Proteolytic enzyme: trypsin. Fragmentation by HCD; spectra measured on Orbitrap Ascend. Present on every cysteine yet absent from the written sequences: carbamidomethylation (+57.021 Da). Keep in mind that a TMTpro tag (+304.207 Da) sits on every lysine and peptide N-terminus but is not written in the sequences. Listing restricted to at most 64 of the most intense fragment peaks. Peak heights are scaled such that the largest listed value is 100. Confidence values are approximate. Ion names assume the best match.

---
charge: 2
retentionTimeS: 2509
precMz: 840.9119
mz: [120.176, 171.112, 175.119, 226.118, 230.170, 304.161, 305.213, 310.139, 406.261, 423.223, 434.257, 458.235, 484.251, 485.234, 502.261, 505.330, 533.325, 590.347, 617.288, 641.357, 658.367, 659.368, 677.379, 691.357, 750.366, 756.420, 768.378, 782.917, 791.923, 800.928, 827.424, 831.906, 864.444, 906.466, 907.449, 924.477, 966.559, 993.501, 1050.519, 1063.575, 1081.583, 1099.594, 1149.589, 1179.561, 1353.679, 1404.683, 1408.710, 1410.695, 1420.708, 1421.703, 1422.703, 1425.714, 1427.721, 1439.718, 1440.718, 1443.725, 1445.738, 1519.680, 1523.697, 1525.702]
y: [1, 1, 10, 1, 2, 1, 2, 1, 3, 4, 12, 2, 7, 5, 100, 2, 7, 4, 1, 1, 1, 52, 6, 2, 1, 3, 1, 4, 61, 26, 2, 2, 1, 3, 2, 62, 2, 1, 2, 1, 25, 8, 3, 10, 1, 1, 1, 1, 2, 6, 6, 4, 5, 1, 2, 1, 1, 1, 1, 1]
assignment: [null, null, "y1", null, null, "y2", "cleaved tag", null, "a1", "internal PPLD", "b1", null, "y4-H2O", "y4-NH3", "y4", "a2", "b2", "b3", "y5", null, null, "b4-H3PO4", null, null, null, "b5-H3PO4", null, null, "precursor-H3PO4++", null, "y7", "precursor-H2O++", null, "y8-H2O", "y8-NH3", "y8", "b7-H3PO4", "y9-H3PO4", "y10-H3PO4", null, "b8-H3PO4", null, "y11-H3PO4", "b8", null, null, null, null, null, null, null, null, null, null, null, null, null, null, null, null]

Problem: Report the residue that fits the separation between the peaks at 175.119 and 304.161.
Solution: Gap of 129.042 observed, consistent with residue mass 129.043 for glutamate (E).

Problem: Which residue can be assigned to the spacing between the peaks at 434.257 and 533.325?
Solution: They sit 99.068 apart, and that matches valine (V) (residue mass 99.068).

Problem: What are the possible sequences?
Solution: EVGS(ph)PPLDPTER
Match confidence: very high, 99%

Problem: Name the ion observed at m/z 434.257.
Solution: m/z 434.257 is due to b1, that is, the first residue (E), charge 1+.